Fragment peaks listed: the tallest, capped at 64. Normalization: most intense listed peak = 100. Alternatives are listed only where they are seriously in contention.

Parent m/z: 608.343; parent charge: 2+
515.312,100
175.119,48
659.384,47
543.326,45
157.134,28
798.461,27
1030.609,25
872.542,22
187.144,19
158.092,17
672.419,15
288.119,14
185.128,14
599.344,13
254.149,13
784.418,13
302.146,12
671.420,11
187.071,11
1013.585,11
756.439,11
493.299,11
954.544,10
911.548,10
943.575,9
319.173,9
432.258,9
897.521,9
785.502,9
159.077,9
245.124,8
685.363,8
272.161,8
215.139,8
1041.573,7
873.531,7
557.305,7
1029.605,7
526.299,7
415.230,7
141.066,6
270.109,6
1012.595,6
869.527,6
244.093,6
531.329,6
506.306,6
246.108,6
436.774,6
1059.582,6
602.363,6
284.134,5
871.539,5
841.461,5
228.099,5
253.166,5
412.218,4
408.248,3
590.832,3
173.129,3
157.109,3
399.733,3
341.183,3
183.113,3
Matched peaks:
175.119 y1 +R
319.173 y3 +GS
432.258 y4 +L
531.329 y5 +V
602.363 y6 +A
659.384 y7 +G
408.248 y8²⁺ +R
515.312 y10²⁺ +TL
187.071 b2 +AD
288.119 b3 +T
557.305 b5 +LR
685.363 b7 +GA
897.521 b9 +VL
954.544 b10 +G
1041.573 b11 +S
157.109 y1-H2O
158.092 y1-NH3
245.124 y2-NH3
302.146 y3-NH3
415.230 y4-NH3
798.461 y8-NH3
399.733 y8-NH3²⁺
911.548 y9-NH3
1012.595 y10-NH3
506.306 y10-H2O²⁺
270.109 b3-H2O
159.077 a2
869.527 a9
599.344 parent-H2O²⁺
187.144 int(TL-CO)
215.139 int(TL)
Peptide call: ADTLRGAVLGSR
Conf.: secure
Not ruled out: none found
Mods: none | Molecular formula: C50H90N18O17 | Theoretical neutral mass: 1214.6731 Da | Explained intensity: 57% | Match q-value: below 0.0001 | Protein match: Sulfhydryl oxidase (QSOX1, A0A9L0RP87) | Taxon: Equus caballus | Order not fixed by the main ion series: A1-D2
Probable second peptide in the scan: ALSASLKPGTIR [z=2] - b2 185.128, b3 272.161, y5 543.326, y6 671.420, y8 871.539, y10 1029.605

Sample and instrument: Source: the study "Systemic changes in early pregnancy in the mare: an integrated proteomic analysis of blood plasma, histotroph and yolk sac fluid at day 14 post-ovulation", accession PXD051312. Sample organism: Equus caballus. The proteins underwent trypsin digestion. Frag. method: HCD.